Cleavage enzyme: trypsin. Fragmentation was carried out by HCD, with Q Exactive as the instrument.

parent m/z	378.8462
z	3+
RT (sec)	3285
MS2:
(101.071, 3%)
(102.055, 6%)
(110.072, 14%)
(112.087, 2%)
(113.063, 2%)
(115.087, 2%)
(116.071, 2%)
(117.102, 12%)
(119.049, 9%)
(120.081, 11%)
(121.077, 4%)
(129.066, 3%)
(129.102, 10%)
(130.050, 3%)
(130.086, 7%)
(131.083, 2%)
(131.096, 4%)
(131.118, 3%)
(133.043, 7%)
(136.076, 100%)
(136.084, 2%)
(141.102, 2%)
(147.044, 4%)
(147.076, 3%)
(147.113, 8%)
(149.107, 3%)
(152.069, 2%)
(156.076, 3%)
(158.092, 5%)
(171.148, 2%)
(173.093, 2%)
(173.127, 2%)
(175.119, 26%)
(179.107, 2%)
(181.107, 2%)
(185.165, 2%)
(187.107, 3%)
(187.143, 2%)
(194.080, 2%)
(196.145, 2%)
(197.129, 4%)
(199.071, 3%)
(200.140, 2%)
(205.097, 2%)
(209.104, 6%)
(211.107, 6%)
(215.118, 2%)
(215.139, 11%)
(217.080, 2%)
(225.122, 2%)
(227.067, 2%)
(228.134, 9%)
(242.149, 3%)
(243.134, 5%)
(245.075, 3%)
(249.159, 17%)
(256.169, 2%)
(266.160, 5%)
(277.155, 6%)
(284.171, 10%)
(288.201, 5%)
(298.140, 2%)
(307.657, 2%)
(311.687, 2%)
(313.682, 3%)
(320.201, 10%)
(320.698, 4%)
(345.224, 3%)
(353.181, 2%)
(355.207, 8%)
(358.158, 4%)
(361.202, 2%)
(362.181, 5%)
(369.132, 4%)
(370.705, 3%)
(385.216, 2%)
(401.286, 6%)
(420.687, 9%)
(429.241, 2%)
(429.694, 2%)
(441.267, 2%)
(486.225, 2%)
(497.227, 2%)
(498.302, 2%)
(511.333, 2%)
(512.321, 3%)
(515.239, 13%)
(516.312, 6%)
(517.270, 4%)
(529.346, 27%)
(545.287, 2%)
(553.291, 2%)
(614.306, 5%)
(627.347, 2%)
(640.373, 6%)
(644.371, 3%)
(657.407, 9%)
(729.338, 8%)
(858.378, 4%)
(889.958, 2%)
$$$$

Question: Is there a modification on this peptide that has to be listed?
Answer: Yes, modified as follows: carbamidomethylation on C6.

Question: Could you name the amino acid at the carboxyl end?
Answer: Lysine [K].

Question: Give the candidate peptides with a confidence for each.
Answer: YLEDVC(cam)AHK (high)

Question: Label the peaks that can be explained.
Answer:
| m/z | ion |
|---|---|
| 136.076 | imm Y |
| 249.159 | a2 |
| 110.072 | imm H |
| 515.239 | y4 |
| 284.171 | y2 |
| 129.102 | y1-18 |
| 420.687 | y7-18^2 |
| 355.207 | y3 |
| 729.338 | y6 |
| 147.113 | y1 |
| 130.086 | y1-17 |
| 133.043 | imm C(cam) |
| 102.055 | imm E |
| 277.155 | b2 |
| 614.306 | y5 |
| 266.160 | y2-18 |
| 858.378 | y7 |
| 358.158 | int(LED) |
| 369.132 | int(C(cam)AH) |
| 497.227 | y4-18 |
| 307.657 | y5^2 |
| 429.694 | y7^2 |